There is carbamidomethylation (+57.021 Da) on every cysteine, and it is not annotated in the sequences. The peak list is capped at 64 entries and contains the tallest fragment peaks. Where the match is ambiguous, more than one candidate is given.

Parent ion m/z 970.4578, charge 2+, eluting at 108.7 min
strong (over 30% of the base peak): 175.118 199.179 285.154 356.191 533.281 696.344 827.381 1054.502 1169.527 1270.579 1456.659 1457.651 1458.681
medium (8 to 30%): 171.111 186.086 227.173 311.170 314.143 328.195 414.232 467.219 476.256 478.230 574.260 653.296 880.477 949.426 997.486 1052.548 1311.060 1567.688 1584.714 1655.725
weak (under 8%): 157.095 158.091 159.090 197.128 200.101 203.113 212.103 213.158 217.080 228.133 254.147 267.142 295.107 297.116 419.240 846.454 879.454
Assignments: y13 iso1 (1457.651), y12 (1270.579), y13 (1456.659), y10 (1054.502), b3 (285.154), y11 (1169.527), b4 (356.191), y6 (696.344), y5 (533.281), y7 (827.381), y1 (175.118), y14 (1584.714), b5-NH3 (467.219), b2 (171.111), int. NA (186.086), int. NAQ (314.143), y4 (476.256), a4 (328.195), y14-NH3 (1567.688), y9 (997.486), b6-NH3 (653.296), int. LN (228.133), int. AQ (200.101), y1-NH3 (158.091), immonium W (159.090), b3-H2O (267.142), y3 (419.240), int. GGP (212.103), int. MY (295.107), int. TD (217.080)
Peptide: GLNAQWTDGGLMYGGPFR 99%
Monoisotopic mass: 1938.9047 Da
Precursor error: -1.9 ppm
Measured neutral mass: 1938.901 Da

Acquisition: Protein digestion was performed with trypsin. Data were collected on Q Exactive.